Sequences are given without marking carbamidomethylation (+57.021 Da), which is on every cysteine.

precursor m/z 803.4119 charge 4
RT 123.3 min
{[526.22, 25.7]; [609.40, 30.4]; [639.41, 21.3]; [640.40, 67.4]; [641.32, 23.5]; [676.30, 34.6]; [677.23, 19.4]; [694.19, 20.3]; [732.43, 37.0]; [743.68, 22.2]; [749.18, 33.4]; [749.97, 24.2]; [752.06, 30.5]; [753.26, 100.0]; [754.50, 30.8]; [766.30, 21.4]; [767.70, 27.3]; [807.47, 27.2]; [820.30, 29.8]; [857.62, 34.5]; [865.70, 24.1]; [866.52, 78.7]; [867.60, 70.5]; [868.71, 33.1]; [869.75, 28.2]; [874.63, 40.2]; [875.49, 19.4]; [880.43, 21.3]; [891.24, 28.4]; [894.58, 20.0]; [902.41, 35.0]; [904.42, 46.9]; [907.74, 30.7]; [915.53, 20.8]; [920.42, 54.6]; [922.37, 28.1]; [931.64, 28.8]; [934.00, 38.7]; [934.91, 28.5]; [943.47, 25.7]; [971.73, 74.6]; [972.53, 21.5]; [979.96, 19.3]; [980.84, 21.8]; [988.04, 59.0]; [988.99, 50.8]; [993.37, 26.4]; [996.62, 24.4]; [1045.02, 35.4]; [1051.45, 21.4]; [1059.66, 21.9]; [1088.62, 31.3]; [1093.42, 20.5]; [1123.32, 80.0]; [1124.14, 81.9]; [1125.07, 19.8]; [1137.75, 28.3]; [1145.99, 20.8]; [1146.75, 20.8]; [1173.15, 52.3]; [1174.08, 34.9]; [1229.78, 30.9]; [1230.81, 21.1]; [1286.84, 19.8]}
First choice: HAVSDPSILDSLDLNEDER(+10.01)EVLINNINR(+10.01)
Conf.: near certain, 99%
Modifications: a heavy SILAC label on R19 and a heavy SILAC label on R28; Molecular formula: C122[13C]12H220N32[15N]8O50; Theoretical neutral mass: 3209.6067 Da; Intensity explained: 43%; Cleavages seen: 13 of 27; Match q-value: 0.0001; Source protein: Eukaryotic translation initiation factor 2 subunit 1 (EIF2S1, P05198); Protein positions: 155-182; Taxon: Homo sapiens; Observed mass: 3209.618 Da; Stretches of unproven order: H1-S7, L12-L14, N15-E20, N27-R28
Peak assignments:
m/z 526.22: y4
m/z 640.40: y5
m/z 753.26: y6
m/z 866.52: y7
m/z 874.63: y14++
m/z 1045.02: y17++
m/z 1088.62: y18++
m/z 1145.99: y19++
m/z 694.19: b7
m/z 807.47: b8
m/z 920.42: b9
m/z 732.43: b14++
m/z 1123.32: b20++
m/z 1173.15: b21++
m/z 1229.78: b22++
m/z 820.30: b22+++
m/z 934.00: b25+++
m/z 971.73: b26+++
m/z 676.30: b7-H2O or b13++
m/z 902.41: b9-H2O or b17-H2O++
m/z 641.32: y5 M+1

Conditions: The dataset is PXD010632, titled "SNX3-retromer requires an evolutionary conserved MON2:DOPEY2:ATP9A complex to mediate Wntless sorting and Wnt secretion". Origin (species): Homo sapiens. The sample: strain: RPE-1; material: cell lysate; extract: GFP nanotrap immunoprecipitation; silac channels: GFP (light), GFP-SNX3 (medium), GFP-SNX12 (heavy). The digest was prepared with trypsin. Instrument used: LTQ Orbitrap Velos. Fragmentation used: CID. Fragment m/z values are accurate only to about 0.5.